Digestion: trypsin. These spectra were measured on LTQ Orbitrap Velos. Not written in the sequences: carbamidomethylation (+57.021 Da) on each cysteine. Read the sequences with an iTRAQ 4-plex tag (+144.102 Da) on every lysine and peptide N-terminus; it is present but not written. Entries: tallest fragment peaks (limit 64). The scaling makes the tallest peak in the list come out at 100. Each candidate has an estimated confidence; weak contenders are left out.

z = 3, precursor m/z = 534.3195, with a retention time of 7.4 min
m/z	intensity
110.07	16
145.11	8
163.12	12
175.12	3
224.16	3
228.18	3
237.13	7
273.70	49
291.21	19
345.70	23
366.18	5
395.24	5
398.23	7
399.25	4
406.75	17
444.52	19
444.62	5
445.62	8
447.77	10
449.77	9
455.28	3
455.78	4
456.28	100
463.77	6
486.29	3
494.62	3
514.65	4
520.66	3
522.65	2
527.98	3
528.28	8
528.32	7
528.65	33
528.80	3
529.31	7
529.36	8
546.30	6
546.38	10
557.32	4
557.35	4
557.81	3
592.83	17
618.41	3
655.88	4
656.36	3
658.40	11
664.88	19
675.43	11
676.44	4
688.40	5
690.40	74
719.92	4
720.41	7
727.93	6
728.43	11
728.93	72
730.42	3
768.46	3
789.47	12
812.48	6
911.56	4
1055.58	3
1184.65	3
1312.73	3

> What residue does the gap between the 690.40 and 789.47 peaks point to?
The gap amounts to 99.07; the matching residue is valine (V) at residue mass 99.07.

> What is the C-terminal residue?
K (lysine).

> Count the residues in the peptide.
Residues: 10.

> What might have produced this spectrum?
KASDVHEVRK
Confidence in the match: almost certain, 99%
Lower-ranked matches: none in contention

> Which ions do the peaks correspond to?
291.21,y(1)
224.16,y(2)²⁺
546.38,y(3)
273.70,y(3)²⁺
675.43,y(4)
812.48,y(5)
406.75,y(5)²⁺
456.28,y(6)²⁺
1184.65,y(9)
592.83,y(9)²⁺
690.40,b(4)
345.70,b(4)²⁺
789.47,b(5)
395.24,b(5)²⁺
463.77,b(6)²⁺
1055.58,b(7)
655.88,b(9)²⁺
658.40,y(4)-NH3
398.23,y(5)-NH3²⁺
447.77,y(6)-NH3²⁺
528.65,parent-NH3³⁺
237.13,internal VH
366.18,internal VHE
110.07,immonium H
145.11,tag ion

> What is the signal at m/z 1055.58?
The signal at m/z 1055.58 is annotated b(7): the first 7 residues (KASDVHE), charge 1+.

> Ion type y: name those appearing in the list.
y1, y2, y3, y4, y5, y6 and y9.